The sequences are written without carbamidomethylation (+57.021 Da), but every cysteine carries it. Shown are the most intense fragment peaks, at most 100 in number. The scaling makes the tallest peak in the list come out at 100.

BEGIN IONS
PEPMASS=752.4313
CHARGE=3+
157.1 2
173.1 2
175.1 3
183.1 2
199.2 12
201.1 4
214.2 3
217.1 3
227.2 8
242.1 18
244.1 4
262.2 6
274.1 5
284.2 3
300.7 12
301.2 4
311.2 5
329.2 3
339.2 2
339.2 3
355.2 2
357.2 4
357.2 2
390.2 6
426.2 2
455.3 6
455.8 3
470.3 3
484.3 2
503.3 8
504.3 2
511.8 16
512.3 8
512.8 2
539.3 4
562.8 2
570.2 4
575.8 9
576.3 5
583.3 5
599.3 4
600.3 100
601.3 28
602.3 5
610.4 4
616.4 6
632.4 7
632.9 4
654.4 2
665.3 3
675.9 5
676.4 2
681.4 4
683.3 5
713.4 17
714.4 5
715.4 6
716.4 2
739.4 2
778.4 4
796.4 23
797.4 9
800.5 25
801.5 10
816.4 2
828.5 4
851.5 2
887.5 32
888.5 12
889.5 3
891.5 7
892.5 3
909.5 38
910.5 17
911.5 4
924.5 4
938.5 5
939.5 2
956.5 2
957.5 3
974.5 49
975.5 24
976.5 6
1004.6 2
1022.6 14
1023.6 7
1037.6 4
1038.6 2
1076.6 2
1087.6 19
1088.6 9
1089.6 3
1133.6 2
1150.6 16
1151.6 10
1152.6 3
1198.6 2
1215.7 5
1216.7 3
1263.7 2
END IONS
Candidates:
1. (+42.01)-IQIPGIMNDEKFNLKLVIK | 90%
PTMs: acetylation on the N-terminus
Calculated monoisotopic mass: 2254.2759 Da
Intensity explained: 44%
Cleavages seen: 8 of 18
Ion assignments:
600.3: y_5+
300.7: y_5++
713.4: y_6+
974.5: y_8+
616.4: y_10++
796.4: y_13++
284.2: b_2+
199.2: b_3++
909.5: b_8+
828.5: b_14++
242.1: y_2-H2O+
601.3: y_5+ isotope
714.4: y_6+ isotope
910.5: b_8+ isotope
975.5: y_8+ isotope

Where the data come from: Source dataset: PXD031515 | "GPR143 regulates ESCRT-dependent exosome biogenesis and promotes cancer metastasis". The sample originates from Homo sapiens. Instrument used: Q Exactive. Low-resolution MS/MS; allow 0.5 m/z on fragment masses.